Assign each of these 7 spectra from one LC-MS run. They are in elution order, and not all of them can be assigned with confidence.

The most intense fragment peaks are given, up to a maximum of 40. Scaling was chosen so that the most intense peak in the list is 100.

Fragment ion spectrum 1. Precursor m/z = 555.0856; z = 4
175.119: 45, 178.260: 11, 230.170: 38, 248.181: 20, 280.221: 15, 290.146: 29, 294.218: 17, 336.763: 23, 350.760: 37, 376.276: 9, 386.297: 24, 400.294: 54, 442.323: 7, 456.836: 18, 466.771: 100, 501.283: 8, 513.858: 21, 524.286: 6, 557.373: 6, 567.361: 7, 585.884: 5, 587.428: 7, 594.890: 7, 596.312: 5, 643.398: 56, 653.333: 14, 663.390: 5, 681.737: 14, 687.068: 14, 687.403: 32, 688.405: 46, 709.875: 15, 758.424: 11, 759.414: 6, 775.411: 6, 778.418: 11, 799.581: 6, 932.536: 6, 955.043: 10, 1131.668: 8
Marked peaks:
175.119: y1 +R
290.146: y2 +D
932.536: y6
466.771: y6++
524.286: y7++ +N(+0.98)
596.312: y9++ +SG
653.333: y10++ +N
709.875: y11++ +I
759.414: y12++ +V
587.428: b1 +(+229.16)-K(+229.16)
294.218: b1++
350.760: b2++ +L
799.581: b3 +V
400.294: b3++
456.836: b4++ +I
513.858: b5++ +N
557.373: b6++ +S
585.884: b7++ +G
643.398: b8++ +N(+0.98)
567.361: b10+++ +GK(+229.16)
681.737: b13+++ +VED
663.390: b9-NH3++
230.170: cleaved tag
Best candidate: (+229.16)-K(+229.16)LVINSGN(+0.98)GK(+229.16)VEDR [0.99]
Modified residues: a TMT 6/10/11-plex tag on the N-terminus, a TMT 6/10/11-plex tag on K1, deamidation on N8 and a TMT 6/10/11-plex tag on K10 | Precursor mass error: +1.6 ppm | Cleavages seen: 11 of 13 | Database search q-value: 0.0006 | Stretches of unproven order: G9-K10, V11-E12

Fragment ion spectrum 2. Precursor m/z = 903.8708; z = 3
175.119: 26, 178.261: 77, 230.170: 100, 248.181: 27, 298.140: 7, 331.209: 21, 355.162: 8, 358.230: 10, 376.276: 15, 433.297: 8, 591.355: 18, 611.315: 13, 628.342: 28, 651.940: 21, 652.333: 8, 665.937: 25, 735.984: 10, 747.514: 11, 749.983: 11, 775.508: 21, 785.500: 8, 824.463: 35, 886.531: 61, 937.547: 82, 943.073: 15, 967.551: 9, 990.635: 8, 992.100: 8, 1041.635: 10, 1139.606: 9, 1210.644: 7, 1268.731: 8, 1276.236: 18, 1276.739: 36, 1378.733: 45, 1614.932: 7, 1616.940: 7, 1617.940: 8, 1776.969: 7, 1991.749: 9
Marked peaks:
175.119: y1 +R
331.209: y3 +GV
628.342: y6 +PAE
824.463: y8 +PV
937.547: y9 +L
1139.606: y11 +SD
1210.644: y12 +A
1378.733: y14 +PA
967.551: y17++ +PTK(+229.16)
775.508: b3 +(+229.16)-TSK(+229.16)
665.937: b6++ +PTK(+229.16)
749.983: b8++ +PA
785.500: b9++ +A
886.531: b11++ +SD
943.073: b12++ +L
611.315: y6-NH3
747.514: a3
298.140: PAE internal
355.162: PAEG internal
230.170: cleaved tag
Best candidate: (+229.16)-TSK(+229.16)PTK(+229.16)PAASDLPVPAEGVR via the M+1 peak [0.90]
Modified residues: a TMT 6/10/11-plex tag on the N-terminus, a TMT 6/10/11-plex tag on K3 and a TMT 6/10/11-plex tag on K6 | Cleavages seen: 9 of 19 | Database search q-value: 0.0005 | Stretches of unproven order: T1-K3, P4-K6, P7-A8, S10-D11, P13-V14, P15-E17, G18-V19

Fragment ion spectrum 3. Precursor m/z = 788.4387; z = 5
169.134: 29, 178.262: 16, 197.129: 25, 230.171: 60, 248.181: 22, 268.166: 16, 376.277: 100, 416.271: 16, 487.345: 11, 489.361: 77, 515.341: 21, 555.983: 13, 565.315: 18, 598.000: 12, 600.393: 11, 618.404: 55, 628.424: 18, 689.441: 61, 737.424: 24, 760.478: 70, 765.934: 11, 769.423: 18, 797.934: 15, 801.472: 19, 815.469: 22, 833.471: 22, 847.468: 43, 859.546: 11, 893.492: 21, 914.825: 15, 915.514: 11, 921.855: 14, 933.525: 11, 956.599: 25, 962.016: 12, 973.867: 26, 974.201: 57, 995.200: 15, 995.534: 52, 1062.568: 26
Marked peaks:
376.277: y1 +K(+229.16)
489.361: y2 +L
618.404: y3 +E
689.441: y4 +A
760.478: y5 +A
859.546: y6 +V
956.599: y7 +P
416.271: b2 +(+229.16)-SV
515.341: b3 +V
628.424: b4 +L
600.393: y3-H2O
487.345: a3
169.134: VP-CO internal
197.129: VP internal
268.166: PVA internal
230.171: cleaved tag
Best candidate: (+229.16)-SVVLMSHLGRPDGVPMPEK(+229.16)YSLEPVAAELK(+229.16) via the M+1 peak [0.90]
Modified residues: a TMT 6/10/11-plex tag on the N-terminus, a TMT 6/10/11-plex tag on K19 and a TMT 6/10/11-plex tag on K30 | Cleavages seen: 10 of 29 | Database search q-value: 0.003 | Stretches of unproven order: S1-V2, M5-E23

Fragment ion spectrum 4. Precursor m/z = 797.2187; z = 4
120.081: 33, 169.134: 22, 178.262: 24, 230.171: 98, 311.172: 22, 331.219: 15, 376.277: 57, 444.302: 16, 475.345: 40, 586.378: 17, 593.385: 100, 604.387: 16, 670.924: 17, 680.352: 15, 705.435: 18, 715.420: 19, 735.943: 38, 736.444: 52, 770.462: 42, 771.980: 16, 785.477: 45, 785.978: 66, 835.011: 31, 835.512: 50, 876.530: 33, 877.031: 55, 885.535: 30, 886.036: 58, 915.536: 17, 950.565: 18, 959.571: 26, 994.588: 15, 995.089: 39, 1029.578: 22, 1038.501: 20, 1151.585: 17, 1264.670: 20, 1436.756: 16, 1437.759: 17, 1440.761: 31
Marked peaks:
376.277: y1 +K(+229.16)
475.345: y2 +V
604.387: y3 +E
705.435: y4 +T
715.420: b5
593.385: b7++ +LK(+229.16)
735.943: b10++ +PGM
785.477: b11++ +V
835.011: b12++ +V
885.535: b13++ +T
994.588: b15++ +FA
586.378: y3-H2O
120.081: immonium F
230.171: cleaved tag
736.444: b10++ 13C
785.978: b11++ 13C
835.512: b12++ 13C
886.036: b13++ 13C
Best candidate: (+229.16)-VETGVLK(+229.16)PGMVVTFAPVN(-17.03)VTTEVK(+229.16) [0.70]

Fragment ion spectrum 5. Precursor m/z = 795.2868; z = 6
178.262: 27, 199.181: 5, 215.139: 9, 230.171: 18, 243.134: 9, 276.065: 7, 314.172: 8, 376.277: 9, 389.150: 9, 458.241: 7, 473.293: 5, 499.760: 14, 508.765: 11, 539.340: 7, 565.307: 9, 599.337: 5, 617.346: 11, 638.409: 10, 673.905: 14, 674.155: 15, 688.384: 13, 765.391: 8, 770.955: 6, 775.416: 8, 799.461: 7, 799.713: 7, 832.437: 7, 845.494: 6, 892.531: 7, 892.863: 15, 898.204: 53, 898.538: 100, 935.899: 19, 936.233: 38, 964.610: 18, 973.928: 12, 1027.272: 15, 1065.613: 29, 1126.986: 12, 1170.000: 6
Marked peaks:
376.277: y1 +K(+229.16)
539.340: y2 +Y
638.409: y3 +V
964.610: y12++
898.204: y19+++
935.899: y20+++ +L
473.293: b2 +(+229.16)-KD
617.346: b4 +GS
688.384: b5 +A
775.416: b6 +S
832.437: b7 +G
599.337: b4-H2O
458.241: b8-H2O++
508.765: b9-H2O++
565.307: b10-H2O++
314.172: LEA internal
389.150: LDC(+57.02) internal
230.171: cleaved tag
898.538: y19+++ 13C
936.233: y20+++ 13C
Best candidate: (+229.16)-KDGSASGTTLLEALDC(+57.02)ILPPTRPTDK(+229.16)PLRLPLQDVYK(+229.16) [0.55]; or K(+229.16)DGSASGTTLLEALDC(+57.02)ILPPTRPTDK(+229.16)PLRLPLQDVYK(+229.16) [0.35]
Same sequence; the site is what is uncertain.

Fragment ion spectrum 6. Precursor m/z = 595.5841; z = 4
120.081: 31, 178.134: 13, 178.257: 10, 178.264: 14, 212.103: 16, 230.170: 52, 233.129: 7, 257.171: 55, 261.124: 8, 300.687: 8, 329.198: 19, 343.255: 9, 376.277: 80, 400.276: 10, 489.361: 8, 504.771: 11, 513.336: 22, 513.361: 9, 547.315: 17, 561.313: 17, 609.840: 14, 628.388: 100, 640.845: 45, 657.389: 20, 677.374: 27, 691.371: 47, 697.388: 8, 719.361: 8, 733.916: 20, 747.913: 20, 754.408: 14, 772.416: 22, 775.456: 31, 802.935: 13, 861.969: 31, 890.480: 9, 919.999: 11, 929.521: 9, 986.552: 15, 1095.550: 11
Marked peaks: no assignments
Best candidate: no peptide assigned

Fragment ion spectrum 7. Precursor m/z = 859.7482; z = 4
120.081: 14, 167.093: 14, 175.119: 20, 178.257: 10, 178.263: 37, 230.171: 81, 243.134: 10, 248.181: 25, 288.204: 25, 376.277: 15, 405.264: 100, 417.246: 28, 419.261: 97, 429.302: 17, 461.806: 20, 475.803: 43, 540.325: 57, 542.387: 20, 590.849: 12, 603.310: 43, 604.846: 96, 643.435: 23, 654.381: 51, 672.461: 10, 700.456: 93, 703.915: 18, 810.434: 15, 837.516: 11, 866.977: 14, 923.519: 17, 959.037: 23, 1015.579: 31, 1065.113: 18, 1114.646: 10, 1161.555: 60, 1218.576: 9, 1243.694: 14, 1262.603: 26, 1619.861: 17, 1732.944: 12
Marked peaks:
175.119: y1 +R
288.204: y2 +L
417.246: y3 +E
603.310: y5 +AD
1161.555: y10
1262.603: y11 +T
1619.861: y12 +K(+229.16)
810.434: y12++
1732.944: y13 +L
866.977: y13++
923.519: y14++ +L
959.037: y15++ +A
1015.579: y16++ +L
1065.113: y17++ +V
1114.646: y18++ +V
1243.694: y20++ +EE
429.302: b2 +K(+229.16)A
542.387: b3 +L
643.435: b4 +T
700.456: b5 +G
837.516: b6 +H
419.261: b6++
475.803: b7++ +L
540.325: b8++ +E
604.846: b9++ +E
654.381: b10++ +V
703.915: b11++ +V
672.461: a5
243.134: LE internal
120.081: immonium F
230.171: cleaved tag
Best candidate: K(+229.16)ALTGHLEEVVLALLK(+229.16)TPAQFDADELR [0.85]; or (+229.16)-KALTGHLEEVVLALLK(+229.16)TPAQFDADELR [0.10]
Same sequence; the site is what is uncertain.
Modified residues: a TMT 6/10/11-plex tag on K1 and a TMT 6/10/11-plex tag on K16 | Precursor mass error: +2.7 ppm | Cleavages seen: 20 of 26 | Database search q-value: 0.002 | Stretches of unproven order: K1-A2, P18-D22, A23-D24

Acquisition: The sample derives from Cricetulus griseus. Conditions of this sample: tmt channels: CHO-K1-IgG cells, CHL-YN-IgG cells, lung tissue (triplicates); fraction: 24. Protease for the digest: trypsin. Data were collected with HCD fragmentation on Orbitrap Fusion Lumos.